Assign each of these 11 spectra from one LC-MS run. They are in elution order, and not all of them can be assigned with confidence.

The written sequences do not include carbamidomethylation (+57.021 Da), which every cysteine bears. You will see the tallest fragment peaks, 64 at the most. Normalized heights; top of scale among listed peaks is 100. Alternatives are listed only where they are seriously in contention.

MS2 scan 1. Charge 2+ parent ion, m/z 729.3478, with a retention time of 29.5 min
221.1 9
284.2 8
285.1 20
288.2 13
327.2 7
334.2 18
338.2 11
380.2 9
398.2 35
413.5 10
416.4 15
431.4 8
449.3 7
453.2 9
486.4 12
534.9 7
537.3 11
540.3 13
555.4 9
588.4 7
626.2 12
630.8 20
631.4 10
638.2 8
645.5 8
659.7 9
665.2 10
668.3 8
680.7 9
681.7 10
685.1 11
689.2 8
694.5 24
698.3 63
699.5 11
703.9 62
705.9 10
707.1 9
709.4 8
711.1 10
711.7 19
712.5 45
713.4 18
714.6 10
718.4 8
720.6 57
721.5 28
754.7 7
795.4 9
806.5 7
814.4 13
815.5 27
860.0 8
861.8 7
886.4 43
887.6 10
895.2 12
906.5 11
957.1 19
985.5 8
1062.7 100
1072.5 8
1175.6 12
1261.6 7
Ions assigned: none
Peptide call: none found
Measured neutral mass: 1456.681 Da

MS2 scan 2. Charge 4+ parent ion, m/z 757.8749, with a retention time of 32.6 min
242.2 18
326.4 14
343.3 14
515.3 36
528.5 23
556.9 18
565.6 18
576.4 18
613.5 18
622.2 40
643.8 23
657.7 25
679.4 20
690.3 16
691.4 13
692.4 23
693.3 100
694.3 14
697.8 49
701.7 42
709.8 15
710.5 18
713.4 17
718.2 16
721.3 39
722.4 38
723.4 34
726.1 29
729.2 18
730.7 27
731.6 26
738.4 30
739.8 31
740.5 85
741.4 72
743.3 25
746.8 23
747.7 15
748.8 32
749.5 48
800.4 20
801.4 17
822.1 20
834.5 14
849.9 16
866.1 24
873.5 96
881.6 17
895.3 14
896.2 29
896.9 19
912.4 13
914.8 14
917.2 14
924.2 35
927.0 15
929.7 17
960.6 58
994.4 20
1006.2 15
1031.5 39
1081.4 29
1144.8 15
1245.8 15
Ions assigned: none
Peptide call: no reliable match
Measured neutral mass: 3027.470 Da

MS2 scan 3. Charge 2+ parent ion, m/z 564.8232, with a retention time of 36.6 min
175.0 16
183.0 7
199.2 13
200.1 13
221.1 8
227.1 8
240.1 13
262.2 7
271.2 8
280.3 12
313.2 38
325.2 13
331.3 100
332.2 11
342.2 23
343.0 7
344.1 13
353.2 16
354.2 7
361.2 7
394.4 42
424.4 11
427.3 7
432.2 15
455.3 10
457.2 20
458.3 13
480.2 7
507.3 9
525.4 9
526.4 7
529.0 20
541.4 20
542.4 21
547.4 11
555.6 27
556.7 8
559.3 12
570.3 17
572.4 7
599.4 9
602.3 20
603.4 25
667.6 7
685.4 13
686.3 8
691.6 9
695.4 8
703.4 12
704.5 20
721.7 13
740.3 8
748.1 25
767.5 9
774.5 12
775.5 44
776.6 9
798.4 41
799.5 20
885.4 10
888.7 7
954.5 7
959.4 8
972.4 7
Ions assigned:
175.0: y1
199.2: a2
227.1: b2
271.2: y4-H2O++
280.3: y4++
313.2: y2-H2O
331.3: y2
342.2: b3
394.4: y6++
427.3: a4
455.3: b4
559.3: y4
570.3: b5
798.4: b7
799.5: b7 M+1
885.4: y7-NH3
954.5: b8
Peptide call: IIDIDLDRR, 0.85; or something else, 0.15
PTMs: none; Calculated monoisotopic mass: 1127.6299 Da; Precursor mass error: +1.7 ppm; Matched intensity: 39%; Measured neutral mass: 1127.632 Da; Residues whose order the peaks leave open: L6-D7

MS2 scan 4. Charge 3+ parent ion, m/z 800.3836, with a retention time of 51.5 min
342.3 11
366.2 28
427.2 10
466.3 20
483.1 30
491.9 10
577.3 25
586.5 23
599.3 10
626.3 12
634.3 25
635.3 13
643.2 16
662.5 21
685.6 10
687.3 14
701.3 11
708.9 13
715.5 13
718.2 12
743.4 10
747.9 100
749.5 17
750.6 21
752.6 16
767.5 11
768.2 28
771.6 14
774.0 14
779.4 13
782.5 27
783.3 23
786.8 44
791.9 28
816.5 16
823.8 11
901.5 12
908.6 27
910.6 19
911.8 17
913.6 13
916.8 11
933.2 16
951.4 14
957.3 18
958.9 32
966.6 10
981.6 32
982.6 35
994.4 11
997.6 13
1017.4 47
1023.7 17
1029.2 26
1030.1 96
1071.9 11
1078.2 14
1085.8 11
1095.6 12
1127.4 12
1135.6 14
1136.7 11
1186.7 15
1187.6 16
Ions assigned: none
Peptide call: unknown
Measured neutral mass: 2398.129 Da

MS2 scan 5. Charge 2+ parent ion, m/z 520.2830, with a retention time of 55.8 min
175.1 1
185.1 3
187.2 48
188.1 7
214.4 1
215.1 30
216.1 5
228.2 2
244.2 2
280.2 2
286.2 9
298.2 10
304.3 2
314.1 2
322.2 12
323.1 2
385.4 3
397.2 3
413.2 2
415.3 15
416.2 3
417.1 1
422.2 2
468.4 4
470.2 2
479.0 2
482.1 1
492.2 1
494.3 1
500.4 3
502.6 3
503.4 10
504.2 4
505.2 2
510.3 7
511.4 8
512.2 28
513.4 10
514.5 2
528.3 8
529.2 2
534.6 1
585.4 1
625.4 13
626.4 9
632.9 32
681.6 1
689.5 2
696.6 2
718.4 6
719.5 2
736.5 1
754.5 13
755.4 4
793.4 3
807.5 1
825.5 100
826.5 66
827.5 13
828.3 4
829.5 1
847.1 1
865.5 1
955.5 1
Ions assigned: none
Peptide call: unassigned
Measured neutral mass: 1038.551 Da

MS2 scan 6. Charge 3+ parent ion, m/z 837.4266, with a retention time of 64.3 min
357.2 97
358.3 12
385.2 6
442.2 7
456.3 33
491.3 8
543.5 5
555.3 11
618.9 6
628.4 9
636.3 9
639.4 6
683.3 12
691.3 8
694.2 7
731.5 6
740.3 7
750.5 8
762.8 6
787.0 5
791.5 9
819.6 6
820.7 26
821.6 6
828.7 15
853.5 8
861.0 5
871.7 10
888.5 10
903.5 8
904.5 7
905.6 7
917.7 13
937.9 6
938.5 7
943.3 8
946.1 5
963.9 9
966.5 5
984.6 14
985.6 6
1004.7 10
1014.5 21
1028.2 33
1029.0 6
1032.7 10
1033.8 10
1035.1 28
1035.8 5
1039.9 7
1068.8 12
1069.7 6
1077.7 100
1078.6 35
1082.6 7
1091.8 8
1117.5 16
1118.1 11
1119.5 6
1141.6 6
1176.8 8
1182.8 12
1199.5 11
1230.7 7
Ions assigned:
357.2: y3
358.3: y3 M+1
456.3: y4
555.3: y5
683.3: y6 or b13++
917.7: y8
1014.5: y9-H2O
1028.2: b19++
1032.7: y9
1077.7: b20++
1182.8: b22++ or y22-H2O++
Peptide call: KAGYTTDPLSDDTLDSFQVVPIK, 0.90
PTMs: none; Calculated monoisotopic mass: 2509.2588 Da; Precursor mass error: -0.3 ppm; Matched intensity: 42%; Measured neutral mass: 2509.258 Da; Residues whose order the peaks leave open: K1-L14, S16-Q18, P21-K23

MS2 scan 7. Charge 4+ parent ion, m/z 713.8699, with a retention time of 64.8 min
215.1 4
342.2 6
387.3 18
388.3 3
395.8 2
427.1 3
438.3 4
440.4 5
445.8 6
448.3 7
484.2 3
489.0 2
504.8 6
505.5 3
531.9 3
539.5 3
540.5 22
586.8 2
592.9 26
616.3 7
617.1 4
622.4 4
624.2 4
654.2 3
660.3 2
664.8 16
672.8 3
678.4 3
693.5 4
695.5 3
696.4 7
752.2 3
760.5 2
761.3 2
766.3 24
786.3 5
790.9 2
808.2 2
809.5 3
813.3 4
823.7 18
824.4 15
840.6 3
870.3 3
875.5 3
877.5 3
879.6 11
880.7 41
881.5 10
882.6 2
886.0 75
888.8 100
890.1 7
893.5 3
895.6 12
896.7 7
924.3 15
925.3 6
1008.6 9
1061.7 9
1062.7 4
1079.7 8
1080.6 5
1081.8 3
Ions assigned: none
Peptide call: no peptide assigned
Measured neutral mass: 2851.450 Da

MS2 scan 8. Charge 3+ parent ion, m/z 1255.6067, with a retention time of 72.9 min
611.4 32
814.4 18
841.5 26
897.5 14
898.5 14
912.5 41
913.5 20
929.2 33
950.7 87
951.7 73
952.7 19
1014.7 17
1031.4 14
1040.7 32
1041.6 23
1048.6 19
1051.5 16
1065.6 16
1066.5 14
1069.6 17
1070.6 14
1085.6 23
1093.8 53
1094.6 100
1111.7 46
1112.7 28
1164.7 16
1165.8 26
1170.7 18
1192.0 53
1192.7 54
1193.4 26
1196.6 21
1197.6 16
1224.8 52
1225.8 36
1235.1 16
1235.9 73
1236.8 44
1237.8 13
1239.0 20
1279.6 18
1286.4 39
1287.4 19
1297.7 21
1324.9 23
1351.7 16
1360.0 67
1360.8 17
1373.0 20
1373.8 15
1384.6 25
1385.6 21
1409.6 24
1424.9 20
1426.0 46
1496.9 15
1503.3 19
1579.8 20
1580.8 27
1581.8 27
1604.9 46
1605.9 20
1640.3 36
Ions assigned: none
Peptide call: no confident match
Measured neutral mass: 3763.798 Da

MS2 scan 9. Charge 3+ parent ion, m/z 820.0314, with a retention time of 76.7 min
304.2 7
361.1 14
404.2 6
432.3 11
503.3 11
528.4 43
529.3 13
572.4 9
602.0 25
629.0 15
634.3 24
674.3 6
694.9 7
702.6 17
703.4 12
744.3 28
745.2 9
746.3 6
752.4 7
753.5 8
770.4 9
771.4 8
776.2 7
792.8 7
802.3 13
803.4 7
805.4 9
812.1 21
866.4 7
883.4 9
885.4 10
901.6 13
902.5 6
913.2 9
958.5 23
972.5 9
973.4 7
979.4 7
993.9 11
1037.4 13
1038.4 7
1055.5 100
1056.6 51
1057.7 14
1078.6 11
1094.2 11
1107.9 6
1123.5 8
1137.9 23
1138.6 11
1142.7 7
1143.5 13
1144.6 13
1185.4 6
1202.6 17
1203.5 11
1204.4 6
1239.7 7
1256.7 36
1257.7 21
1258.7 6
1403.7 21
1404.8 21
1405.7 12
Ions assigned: none
Peptide call: no confident match
Measured neutral mass: 2457.072 Da

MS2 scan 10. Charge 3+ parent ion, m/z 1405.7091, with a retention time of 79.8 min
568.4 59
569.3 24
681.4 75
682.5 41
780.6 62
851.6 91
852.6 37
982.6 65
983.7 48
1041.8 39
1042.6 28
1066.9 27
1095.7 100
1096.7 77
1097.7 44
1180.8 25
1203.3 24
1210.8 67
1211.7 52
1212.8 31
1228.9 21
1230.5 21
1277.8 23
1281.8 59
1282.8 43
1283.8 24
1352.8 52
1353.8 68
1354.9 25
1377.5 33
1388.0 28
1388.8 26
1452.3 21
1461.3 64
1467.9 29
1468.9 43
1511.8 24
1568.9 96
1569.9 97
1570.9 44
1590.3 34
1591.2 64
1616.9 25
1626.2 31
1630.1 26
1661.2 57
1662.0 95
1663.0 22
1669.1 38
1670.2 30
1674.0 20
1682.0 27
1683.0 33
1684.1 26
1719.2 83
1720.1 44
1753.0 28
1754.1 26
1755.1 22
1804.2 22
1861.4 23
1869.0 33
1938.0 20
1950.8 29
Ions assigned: none
Peptide call: no reliable match
Measured neutral mass: 4214.105 Da

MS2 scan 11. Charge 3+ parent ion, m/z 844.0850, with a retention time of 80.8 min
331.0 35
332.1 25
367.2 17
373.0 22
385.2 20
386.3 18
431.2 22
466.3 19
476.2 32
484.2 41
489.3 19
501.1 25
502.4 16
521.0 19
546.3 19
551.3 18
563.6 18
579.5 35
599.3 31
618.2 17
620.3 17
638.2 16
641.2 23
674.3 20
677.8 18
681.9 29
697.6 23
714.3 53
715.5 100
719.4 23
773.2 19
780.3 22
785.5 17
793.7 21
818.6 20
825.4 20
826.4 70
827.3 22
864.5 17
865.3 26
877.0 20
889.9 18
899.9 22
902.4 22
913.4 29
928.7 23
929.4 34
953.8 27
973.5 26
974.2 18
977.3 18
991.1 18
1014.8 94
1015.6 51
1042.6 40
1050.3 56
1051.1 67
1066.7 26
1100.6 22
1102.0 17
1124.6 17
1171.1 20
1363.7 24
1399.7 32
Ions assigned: none
Peptide call: no peptide assigned
Measured neutral mass: 2529.233 Da

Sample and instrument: Species sampled: Cutibacterium granulosum DSM 20700. The protease here was trypsin. Tandem mass spectra were obtained on Orbitrap Fusion Lumos by means of CID fragmentation. Expect fragment mass errors of up to 0.5 m/z.